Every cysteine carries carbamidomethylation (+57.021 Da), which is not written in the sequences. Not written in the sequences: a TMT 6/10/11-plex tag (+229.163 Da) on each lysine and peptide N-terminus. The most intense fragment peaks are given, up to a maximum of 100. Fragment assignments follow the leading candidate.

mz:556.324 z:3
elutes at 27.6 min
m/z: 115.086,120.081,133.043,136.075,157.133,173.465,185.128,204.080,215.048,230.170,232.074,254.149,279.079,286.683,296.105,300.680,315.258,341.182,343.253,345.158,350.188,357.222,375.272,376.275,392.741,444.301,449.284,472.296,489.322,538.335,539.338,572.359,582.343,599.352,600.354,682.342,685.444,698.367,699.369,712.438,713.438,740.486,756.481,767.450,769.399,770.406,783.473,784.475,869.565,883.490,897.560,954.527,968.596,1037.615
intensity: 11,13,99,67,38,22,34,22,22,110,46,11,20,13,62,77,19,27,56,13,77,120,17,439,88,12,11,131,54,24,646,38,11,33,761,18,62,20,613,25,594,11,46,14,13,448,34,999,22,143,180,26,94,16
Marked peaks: 376.275 (y1 +K), 539.338 (y2 +Y), 699.369 (y3 +C), 350.188 (y3 2+), 770.406 (y4 +A), 883.490 (y5 +L), 954.527 (y6 +A), 343.253 (b1 +I), 472.296 (b2 +E), 600.354 (b3 +Q), 713.438 (b4 +L), 784.475 (b5 +A), 897.560 (b6 +L), 968.596 (b7 +A), 682.342 (y3-NH3), 582.343 (b3-H2O), 767.450 (b5-NH3), 315.258 (a1), 444.301 (a2), 572.359 (a3), 685.444 (a4), 756.481 (a5), 869.565 (a6), 157.133 (internal LA-CO), 185.128 (internal LA), 204.080 (internal AC-CO), 232.074 (internal AC), 345.158 (internal LAC), 133.043 (C(cam) immonium), 136.075 (Y immonium), 230.170 (tag ion)
First choice: IEQLALACYK (high)
Mods: only the fixed ones
Elemental formula: C70[13C]8H129N15[15N]2O20S
Theoretical neutral mass: 1665.9530 Da
Cleavages seen: 9 of 9
Protein: Phosphoribosylaminoimidazole-succinocarboxamide synthase (CTHT_0064510, G0SEP7)
Protein positions: 180-189
Species: Chaetomium thermophilum
Order taken from the database: none

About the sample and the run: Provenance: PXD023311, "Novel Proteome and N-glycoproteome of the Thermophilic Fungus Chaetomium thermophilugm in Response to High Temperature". Species sampled: Thermochaetoides thermophila. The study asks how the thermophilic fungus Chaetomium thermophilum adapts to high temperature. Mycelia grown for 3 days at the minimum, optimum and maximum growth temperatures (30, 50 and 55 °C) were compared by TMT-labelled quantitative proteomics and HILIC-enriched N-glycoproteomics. Sample details: strain: CGMCC 3.17990; material: mycelium; medium: CCM medium; time: 3 days growth; temperature: 30, 50 and 55 °C mixed in one TMT set; fraction: 17. Protein cleavage by trypsin. The fragmentation method was HCD, and the measurements were made on Q Exactive Plus.